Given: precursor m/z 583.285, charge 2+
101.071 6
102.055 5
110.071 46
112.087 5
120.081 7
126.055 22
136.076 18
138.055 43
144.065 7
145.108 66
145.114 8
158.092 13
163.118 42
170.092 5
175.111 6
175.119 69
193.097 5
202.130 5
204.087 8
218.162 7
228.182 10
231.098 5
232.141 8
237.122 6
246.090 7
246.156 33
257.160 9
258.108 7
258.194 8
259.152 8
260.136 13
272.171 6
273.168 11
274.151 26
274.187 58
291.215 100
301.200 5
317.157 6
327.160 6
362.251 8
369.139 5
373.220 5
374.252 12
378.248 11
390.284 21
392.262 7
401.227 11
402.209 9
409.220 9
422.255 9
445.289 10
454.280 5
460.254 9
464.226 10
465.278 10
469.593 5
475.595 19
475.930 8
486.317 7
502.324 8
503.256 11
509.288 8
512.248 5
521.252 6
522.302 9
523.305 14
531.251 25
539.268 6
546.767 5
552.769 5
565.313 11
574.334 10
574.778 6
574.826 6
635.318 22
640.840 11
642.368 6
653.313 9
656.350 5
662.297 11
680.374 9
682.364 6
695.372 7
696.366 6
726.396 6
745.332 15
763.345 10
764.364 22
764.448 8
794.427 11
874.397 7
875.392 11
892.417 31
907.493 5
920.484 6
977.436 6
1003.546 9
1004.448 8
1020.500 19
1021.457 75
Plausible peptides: {"[iTRAQ4plex]-EQEMTEVR": "99%"}
PTMs: an iTRAQ 4-plex tag on the N-terminus
Elemental formula: C44[13C]3H80N13[15N]O18S
Measured neutral mass: 1164.555 Da
Stretches of unproven order: none
What each peak is: immonium Q (101.071), immonium E (102.055), immonium R-17 (112.087), intact tag (145.108), y1-17 (158.092), y1 (175.119), a1 (246.156), y2-17 (257.160), b1 (274.151), y2 (274.187), b2 (402.209), a3 (503.256), b3 (531.251), parent-17^2 (574.778), y5 (635.318), b4 (662.297), b5-18 (745.332), b5 (763.345), y6 (764.364), y7-18 (874.397), y7-17 (875.392), y7 (892.417)

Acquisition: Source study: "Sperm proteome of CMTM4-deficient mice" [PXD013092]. organism=Mus musculus. Conditions of this sample: material: sperm; itraq mix: Cmtm4 knockout and wild type. Proteins were cut into peptides with trypsin. Acquisition instrument: Q Exactive.